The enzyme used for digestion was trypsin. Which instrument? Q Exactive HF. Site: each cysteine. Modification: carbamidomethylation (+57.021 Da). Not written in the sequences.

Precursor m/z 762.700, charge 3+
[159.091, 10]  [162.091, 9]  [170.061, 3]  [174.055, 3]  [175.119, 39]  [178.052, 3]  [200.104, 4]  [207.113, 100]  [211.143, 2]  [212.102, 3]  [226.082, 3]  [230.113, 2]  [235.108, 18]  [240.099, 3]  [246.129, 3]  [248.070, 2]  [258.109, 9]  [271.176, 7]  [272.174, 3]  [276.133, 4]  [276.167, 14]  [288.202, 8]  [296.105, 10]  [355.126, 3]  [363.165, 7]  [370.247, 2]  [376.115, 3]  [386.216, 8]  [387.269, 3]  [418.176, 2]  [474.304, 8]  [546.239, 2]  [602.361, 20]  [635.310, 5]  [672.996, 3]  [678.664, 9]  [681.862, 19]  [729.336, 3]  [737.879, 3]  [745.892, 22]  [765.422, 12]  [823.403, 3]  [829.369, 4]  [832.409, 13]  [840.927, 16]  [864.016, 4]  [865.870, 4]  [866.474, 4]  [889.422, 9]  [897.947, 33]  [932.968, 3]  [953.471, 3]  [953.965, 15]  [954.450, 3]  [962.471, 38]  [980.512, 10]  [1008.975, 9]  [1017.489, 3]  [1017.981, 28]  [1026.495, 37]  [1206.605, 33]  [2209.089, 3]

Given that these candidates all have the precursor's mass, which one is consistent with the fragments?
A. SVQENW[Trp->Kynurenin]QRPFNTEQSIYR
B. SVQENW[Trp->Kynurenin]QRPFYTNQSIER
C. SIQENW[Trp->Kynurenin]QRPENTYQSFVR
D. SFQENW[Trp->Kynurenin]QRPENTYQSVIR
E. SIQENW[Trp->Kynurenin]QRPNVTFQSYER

Selected: D, SFQENW[Trp->Kynurenin]QRPENTYQSVIR. The matched b and y ions number 1 for A, 1 for B, 1 for C, 17 for D and 2 for E.

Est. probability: 90%
Assigned peaks: 159.091 = Imm-W, 175.119 = y1, 207.113 = a2, 230.113 = int(QE-28), 235.108 = b2, 240.099 = int(QE-18), 258.109 = int(QE), 271.176 = y2-17, 276.133 = int(FQ), 288.202 = y2, 363.165 = b3, 370.247 = y3-17, 387.269 = y3, 474.304 = y4, 602.361 = y5, 681.862 = y11^2, 745.892 = y12^2, 765.422 = y6, 832.409 = y13-17^2, 840.927 = y13^2, 866.474 = y7, 889.422 = y14-17^2, 897.947 = y14^2, 953.471 = y15-18^2, 953.965 = y15-17^2, 962.471 = y15^2, 980.512 = y8, 1017.489 = y16-18^2, 1017.981 = y16-17^2, 1026.495 = y16^2, 1206.605 = y10